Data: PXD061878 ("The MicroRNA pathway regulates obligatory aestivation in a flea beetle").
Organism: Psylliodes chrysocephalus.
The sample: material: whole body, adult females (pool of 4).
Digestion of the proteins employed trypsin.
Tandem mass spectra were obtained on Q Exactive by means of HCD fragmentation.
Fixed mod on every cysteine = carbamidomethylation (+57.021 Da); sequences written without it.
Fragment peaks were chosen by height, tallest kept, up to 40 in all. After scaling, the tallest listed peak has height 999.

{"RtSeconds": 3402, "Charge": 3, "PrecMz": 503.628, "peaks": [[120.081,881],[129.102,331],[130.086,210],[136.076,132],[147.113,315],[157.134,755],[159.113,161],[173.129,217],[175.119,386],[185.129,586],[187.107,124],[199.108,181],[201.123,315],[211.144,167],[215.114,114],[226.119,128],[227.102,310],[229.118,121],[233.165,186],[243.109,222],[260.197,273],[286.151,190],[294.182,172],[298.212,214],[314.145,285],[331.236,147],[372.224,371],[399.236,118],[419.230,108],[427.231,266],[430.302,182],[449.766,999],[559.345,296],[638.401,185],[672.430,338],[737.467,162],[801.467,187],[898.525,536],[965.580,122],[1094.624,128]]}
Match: ALIAGGGAPEIEVALK [secure]
Mods: none | Molecular formula: C68H117N17O21 | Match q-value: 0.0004 | Protein match: T-complex protein 1 subunit delta (PSYICH_LOCUS4729, A0A9P0GAJ2) | Residues: 413-428 | Neutral mass: 1507.862 Da | Order not fixed by the main ion series: A1-L2, A4-A8
Labelled peaks:
449.766: y8^2
157.134: a2
185.129: b2
898.525: y8
672.430: y6
129.102: y1-18
201.123: internal-EV-28
147.113: y1
227.102: internal-PE
559.345: y5
260.197: y2
243.109: internal-AGGG
298.212: b3
130.086: y1-17
801.467: y7
430.302: y4
199.108: internal-PE-28
331.236: y3
226.119: internal-GAP
229.118: internal-EV
Further peaks fit a co-eluting peptide: VSDIEDLVQLHLK, charge 3, m/z 503.62; its peaks: b2 187.107, y5 638.401, y6 737.467, y8 965.580, y9 1094.624